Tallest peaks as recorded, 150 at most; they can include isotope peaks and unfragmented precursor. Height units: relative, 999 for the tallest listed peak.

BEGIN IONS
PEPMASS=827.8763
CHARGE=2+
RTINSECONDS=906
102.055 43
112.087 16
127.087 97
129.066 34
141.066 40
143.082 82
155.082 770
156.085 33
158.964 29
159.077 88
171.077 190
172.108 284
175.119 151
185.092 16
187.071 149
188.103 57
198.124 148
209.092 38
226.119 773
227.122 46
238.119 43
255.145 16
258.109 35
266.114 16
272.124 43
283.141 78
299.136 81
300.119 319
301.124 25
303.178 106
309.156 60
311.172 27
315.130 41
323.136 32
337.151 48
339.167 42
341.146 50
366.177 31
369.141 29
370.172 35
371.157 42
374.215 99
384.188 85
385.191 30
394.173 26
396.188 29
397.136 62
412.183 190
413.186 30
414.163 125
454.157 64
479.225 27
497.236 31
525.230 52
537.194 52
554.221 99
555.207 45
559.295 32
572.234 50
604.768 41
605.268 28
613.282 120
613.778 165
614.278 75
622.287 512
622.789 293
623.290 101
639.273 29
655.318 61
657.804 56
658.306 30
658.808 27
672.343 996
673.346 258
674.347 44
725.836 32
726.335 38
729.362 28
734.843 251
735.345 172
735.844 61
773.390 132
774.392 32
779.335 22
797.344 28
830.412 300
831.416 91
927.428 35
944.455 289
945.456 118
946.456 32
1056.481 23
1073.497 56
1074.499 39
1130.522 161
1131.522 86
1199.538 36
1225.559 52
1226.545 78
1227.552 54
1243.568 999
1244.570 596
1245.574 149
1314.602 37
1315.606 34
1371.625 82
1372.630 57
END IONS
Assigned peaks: y1+ at 175.12 | y3+ at 303.18 | y4+ at 374.22 | y6+ at 559.30 | y7+ at 672.34 | y8+ at 773.39 | y9+ at 830.41 | y10+ at 944.46 | y11+ at 1073.50 | y12+ at 1130.52 | y13+ at 1243.57 | y13++ at 622.29 | y14+ at 1314.60 | y14++ at 657.80 | y15+ at 1371.63 | y16++ at 734.84 | b2+ at 187.07 | b4+ at 341.15 | b5+ at 412.18 | b6+ at 525.23 | y7-NH3+ at 655.32 | y10-NH3+ at 927.43 | y11-NH3+ at 1056.48 | y13-H2O+ at 1225.56 | y13-NH3+ at 1226.55 | y13-H2O++ at 613.28 | y13-NH3++ at 613.78 | y16-H2O++ at 725.84 | y16-NH3++ at 726.34 | b3-H2O+ at 266.11 | b4-H2O+ at 323.14 | b5-H2O+ at 394.17 | a2+ at 159.08 | a5+ at 384.19 | a6+ at 497.24 | PG-CO internal at 127.09 | GA internal at 129.07 | P(ox)G-CO internal at 143.08 | PG internal at 155.08 | P(ox)G internal at 171.08 | AP(ox) internal at 185.09 | PGA internal at 226.12 | GTP(ox) internal at 272.12 | P(ox)GQ internal at 299.14 | P(ox)GE internal at 300.12 | PGAP(ox) internal at 339.17 | P(ox)GQA internal at 370.17 | AP(ox)GE internal at 371.16 | PGAP(ox)G internal at 396.19 | P(ox)GEN internal at 414.16 | P(ox)GENGT internal at 572.23 | Imm-E at 102.06 | Imm-R-NH3 at 112.09 | PG internal M+1 at 156.09 | PGA internal M+1 at 227.12 | P(ox)GE internal M+1 at 301.12 | a5+ M+1 at 385.19 | b5+ M+1 at 413.19 | y13-NH3++ M+1 at 614.28 | y13++ M+1 at 622.79 | y13++ M+2 at 623.29 | y14++ M+1 at 658.31 | y14++ M+2 at 658.81 | y7+ M+1 at 673.35 | y7+ M+2 at 674.35 | y16++ M+1 at 735.35 | y16++ M+2 at 735.84 | y8+ M+1 at 774.39 | y9+ M+1 at 831.42 | y10+ M+1 at 945.46 | y10+ M+2 at 946.46 | y11+ M+1 at 1074.50 | y12+ M+1 at 1131.52 | y13-NH3+ M+1 at 1227.55 | y13+ M+1 at 1244.57 | y13+ M+2 at 1245.57 | y14+ M+1 at 1315.61 | y15+ M+1 at 1372.63
Call: GEPGAP(ox)GENGTP(ox)GQAGAR (0.90)
Modifications: oxidation on P6 and oxidation on P12
Theoretical neutral mass: 1653.7343 Da
Explained intensity: 87%
Source protein: Collagen alpha-2(I) chain (Col1a2, Q01149)
Residues: 205-222
Organism: Mus musculus

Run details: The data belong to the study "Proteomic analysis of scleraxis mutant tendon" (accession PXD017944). In terms of species, the sample is from Mus musculus. Peptides were produced with trypsin as the protease. Run on Q Exactive.